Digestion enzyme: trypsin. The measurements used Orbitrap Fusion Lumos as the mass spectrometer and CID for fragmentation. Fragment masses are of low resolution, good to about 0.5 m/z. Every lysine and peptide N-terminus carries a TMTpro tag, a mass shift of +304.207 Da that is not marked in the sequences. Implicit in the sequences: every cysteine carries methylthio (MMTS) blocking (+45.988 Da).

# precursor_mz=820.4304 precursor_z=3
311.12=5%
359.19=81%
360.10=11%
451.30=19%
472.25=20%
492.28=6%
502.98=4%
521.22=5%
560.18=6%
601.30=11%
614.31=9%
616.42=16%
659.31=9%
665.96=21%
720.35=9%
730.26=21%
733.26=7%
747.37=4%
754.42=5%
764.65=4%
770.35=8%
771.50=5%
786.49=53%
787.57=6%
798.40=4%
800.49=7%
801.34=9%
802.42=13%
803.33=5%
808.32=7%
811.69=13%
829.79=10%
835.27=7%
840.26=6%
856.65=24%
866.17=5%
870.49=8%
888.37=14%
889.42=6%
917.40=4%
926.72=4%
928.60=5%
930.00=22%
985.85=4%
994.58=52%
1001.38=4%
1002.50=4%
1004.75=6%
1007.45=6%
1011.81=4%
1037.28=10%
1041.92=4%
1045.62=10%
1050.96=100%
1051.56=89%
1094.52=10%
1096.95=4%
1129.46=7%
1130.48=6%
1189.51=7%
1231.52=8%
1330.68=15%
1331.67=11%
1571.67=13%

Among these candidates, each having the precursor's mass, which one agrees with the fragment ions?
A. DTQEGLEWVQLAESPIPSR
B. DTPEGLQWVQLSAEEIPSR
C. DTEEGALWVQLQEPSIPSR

B
Matches among the b and y ions: 5 for A, 17 for B and 4 for C.

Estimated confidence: 99%
Marked peaks: y3 359.19 | y4 472.25 | y5 601.30 | y6 730.26 | y7 801.34 | y8 888.37 | y9 1001.38 | y10 1129.46 | b2 521.22 | b4 747.37 | b6 917.40 | b7 1045.62 | b8 1231.52 | b8^2+ 616.42 | b9 1330.68 | b9^2+ 665.96 | b11 1571.67 | b11^2+ 786.49 | b12^2+ 829.79 | b14^2+ 930.00 | b15^2+ 994.58 | b16^2+ 1050.96 | y8-H2O 870.49 | y9-H2O^2+ 492.28 | b16-H2O^2+ 1041.92 | b13-H2O^2+ or y15^2+ 856.65 | y3 13C 360.10 | y10 13C 1130.48 | b9 13C 1331.67